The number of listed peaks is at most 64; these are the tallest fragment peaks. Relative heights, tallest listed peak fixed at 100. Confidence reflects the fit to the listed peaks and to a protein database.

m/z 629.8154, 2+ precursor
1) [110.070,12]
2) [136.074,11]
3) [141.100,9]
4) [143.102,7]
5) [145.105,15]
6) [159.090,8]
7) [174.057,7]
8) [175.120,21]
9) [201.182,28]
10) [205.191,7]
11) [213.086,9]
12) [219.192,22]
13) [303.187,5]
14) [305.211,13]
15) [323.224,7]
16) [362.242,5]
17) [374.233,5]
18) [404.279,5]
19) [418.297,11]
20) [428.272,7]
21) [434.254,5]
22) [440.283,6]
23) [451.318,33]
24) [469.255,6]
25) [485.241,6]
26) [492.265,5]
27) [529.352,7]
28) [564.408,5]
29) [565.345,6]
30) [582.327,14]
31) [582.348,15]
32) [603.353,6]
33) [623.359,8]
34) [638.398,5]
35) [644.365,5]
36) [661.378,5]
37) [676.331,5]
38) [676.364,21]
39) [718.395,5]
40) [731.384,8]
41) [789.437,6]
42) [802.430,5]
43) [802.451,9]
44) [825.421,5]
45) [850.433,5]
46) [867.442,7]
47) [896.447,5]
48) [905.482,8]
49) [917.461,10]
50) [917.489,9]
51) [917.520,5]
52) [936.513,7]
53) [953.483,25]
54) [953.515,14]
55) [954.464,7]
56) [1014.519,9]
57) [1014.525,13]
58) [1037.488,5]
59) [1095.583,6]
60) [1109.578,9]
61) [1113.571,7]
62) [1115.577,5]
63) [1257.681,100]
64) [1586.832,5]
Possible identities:
- [Acetyl]-MAPDASDALAVR: 90%
Chemical formula: C52H87N15O19S
Calculated monoisotopic mass: 1257.6023 Da
Precursor error: +11.0 ppm
Bond coverage: 7 of 11
From protein: Serine/threonine-protein kinase BSK1-like TPR repeats domain-containing protein (Ahy_A06g027528, A0A445CNZ8)
Protein positions: 1-12
Organism: Arachis hypogaea
Residues whose order the peaks leave open: A5-S6, A8-V11
Assigned peaks: 175.120: y1, 529.352: y5, 644.365: y6, 802.451: y8, 917.461: y9, 1014.519: y10, 174.057: b1

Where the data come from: Sampled organism(s): Arachis hypogaea. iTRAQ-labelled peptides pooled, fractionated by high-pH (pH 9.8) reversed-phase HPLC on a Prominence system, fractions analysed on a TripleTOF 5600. Conditions of this sample: run type: fraction series; material: shell; extract: high-pH reversed-phase peptide fraction; itraq channels: mixed treatment conditions. Peptides were produced with trypsin as the protease. Instrument for these spectra: TripleTOF 5600.